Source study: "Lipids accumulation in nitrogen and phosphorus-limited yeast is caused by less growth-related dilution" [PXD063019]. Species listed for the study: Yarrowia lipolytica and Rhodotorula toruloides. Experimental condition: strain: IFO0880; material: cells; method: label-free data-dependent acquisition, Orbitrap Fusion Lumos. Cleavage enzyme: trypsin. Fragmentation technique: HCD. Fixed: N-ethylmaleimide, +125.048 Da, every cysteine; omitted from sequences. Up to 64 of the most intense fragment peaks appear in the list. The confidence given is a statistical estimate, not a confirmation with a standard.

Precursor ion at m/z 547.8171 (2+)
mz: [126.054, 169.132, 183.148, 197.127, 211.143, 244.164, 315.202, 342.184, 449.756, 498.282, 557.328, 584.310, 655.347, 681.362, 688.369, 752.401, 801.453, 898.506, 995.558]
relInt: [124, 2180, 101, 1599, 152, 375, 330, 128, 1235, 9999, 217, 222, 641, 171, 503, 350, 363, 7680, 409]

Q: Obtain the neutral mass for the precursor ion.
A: A neutral mass of 1093.620 Da follows from (m/z − 1.00728) × 2.

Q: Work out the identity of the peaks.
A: 169.132 -> a2 | 183.148 -> PL-CO internal | 197.127 -> b2 | 211.143 -> PL internal | 244.164 -> y2 | 315.202 -> y3 | 342.184 -> PLM internal | 449.756 -> y8²⁺ | 498.282 -> y9²⁺ | 557.328 -> y5 | 584.310 -> PLMLE internal | 655.347 -> PLMLEA internal | 681.362 -> PPLMLE internal | 688.369 -> y6 | 801.453 -> y7 | 898.506 -> y8 | 995.558 -> y9

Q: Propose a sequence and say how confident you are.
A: {"VPPLMLEAPK": "almost certain"}

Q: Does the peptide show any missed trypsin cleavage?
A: The peptide contains none.

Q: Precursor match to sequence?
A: That is an error of -0.8 ppm, since the calculated m/z is 547.8176.

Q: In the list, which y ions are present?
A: y2, y3, y5, y6, y7, y8 and y9.

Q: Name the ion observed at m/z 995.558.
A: m/z 995.558 is assigned as y9, that is, the last 9 residues (PPLMLEAPK), charge 1+.